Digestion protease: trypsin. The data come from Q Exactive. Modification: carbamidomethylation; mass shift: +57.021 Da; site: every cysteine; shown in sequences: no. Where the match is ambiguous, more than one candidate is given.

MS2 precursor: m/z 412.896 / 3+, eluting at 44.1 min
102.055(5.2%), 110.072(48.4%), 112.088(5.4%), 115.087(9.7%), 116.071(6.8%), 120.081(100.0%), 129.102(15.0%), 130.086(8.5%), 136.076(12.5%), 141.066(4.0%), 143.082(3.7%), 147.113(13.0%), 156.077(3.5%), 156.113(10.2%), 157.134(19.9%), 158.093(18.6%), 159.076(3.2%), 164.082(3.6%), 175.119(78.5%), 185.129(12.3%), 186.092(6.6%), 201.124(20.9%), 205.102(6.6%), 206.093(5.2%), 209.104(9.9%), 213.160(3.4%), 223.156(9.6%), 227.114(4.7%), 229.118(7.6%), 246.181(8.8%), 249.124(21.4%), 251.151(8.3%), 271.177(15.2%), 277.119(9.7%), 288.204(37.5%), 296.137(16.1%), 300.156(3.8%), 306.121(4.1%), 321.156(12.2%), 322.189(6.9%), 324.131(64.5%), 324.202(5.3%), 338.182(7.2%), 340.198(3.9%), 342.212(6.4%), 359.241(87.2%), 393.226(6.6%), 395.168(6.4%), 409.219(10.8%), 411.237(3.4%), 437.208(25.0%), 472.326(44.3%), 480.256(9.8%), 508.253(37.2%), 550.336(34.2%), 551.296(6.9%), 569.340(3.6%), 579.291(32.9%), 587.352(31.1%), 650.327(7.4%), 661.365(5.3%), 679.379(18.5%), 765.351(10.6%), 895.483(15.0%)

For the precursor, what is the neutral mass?
Neutral mass: 1235.666 Da; formula: (m/z − 1.00728) × 3.

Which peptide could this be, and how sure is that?
N[Deamidated]AHIAAADLALR, 98%

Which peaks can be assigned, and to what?
mz,ion
110.072,imm. H
112.088,imm. R-NH3
115.087,int(AA-CO)
143.082,int(AA)
157.134,int(IA-CO)
158.093,y1-NH3+
159.076,a2+
175.119,y1+
185.129,int(IA)
201.124,int(DL-CO)
209.104,int(AH)
223.156,int(HI-CO)
229.118,int(DL)
251.151,int(HI)
271.177,y2-NH3+
288.204,y2+
296.137,a3+
300.156,int(ADL)
306.121,b3-H2O+
322.189,int(AHI)
324.131,b3+
342.212,y3-NH3+
359.241,y3+
393.226,int(AHIA)
472.326,y4+
480.256,a5+
508.253,b5+
551.296,a6+
569.340,y5-H2O+
579.291,b6+
587.352,y5+
650.327,b7+
765.351,b8+

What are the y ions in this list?
y1, y2, y3, y4 and y5.

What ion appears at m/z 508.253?
Identity of m/z 508.253: b5+ - the first 5 residues (NAHIA), charge 1+.

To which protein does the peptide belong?
ArgE/DapE family peptidase (HMPREF9195_02074, A0AA87TE75, Treponema medium), residues 228 to 239.

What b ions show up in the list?
b3, b5, b6, b7 and b8.